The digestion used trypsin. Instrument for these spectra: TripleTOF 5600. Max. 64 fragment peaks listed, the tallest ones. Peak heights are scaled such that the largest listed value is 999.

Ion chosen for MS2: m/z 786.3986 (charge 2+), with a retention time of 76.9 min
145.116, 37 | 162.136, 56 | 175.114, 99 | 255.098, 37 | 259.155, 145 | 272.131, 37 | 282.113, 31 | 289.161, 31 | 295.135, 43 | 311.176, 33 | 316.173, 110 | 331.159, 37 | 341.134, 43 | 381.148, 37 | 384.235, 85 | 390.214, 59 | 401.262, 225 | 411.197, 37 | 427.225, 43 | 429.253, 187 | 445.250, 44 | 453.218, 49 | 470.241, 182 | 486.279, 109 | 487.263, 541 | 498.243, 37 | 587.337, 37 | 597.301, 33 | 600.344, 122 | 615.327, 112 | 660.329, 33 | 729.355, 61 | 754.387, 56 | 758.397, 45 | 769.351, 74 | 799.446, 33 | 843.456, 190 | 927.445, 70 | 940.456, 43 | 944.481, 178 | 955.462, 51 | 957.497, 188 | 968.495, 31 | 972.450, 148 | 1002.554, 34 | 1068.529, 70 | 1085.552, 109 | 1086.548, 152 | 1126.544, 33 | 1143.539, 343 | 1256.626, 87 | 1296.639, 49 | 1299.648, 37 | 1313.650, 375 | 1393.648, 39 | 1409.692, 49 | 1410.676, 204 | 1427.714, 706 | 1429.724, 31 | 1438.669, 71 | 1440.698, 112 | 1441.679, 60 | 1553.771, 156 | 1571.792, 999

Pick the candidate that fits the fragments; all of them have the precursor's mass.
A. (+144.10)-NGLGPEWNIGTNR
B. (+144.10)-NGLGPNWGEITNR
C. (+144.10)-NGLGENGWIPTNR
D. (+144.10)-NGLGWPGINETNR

(+144.10)-NGLGENGWIPTNR, choice C. Compare the matched b and y ions: 10 for A, 10 for B, 18 for C and 10 for D.

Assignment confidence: 99%
Explained peaks: 289.161 y2; 390.214 y3; 487.263 y4; 600.344 y5; 843.456 y7; 957.497 y8; 1086.548 y9; 1143.539 y10; 1256.626 y11; 1313.650 y12; 259.155 b1; 316.173 b2; 429.253 b3; 486.279 b4; 615.327 b5; 729.355 b6; 972.450 b8; 1085.552 b9; 272.131 y2-NH3; 470.241 y4-NH3; 940.456 y8-NH3; 1126.544 y10-NH3; 1296.639 y12-NH3; 597.301 b5-H2O; 769.351 b7-NH3; 1068.529 b9-NH3; 401.262 a3; 1571.792 parent